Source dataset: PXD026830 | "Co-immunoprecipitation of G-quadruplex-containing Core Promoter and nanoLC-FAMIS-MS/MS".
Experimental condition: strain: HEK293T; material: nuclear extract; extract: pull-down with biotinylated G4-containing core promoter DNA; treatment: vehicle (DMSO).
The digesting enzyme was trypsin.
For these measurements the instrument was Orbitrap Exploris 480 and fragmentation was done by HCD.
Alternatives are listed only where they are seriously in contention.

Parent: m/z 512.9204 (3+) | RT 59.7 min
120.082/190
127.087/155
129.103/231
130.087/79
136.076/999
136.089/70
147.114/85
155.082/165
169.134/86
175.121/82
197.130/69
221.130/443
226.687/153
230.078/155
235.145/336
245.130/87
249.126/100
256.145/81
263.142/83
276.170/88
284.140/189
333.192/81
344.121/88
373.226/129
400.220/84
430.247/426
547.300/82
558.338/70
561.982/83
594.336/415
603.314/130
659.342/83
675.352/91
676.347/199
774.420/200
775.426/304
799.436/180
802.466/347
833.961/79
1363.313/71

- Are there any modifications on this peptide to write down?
  No modifications to list.

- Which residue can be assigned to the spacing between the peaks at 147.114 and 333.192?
  It works out to 186.078, which fits tryptophan (W) (residue mass 186.079).

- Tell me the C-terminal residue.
  K (lysine).

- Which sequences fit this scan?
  {"VYNDNEPFKPWK": "99%"}

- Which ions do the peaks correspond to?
  120.082 -> Imm-F; 129.103 -> y1-H2O; 130.087 -> y1-NH3; 136.076 -> Imm-Y; 147.114 -> y1; 235.145 -> a2; 245.130 -> b2-H2O; 263.142 -> b2; 333.192 -> y2; 344.121 -> NDN internal; 373.226 -> PFK internal; 430.247 -> y3; 558.338 -> y4; 802.466 -> y6

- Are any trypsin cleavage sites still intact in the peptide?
  No missed sites.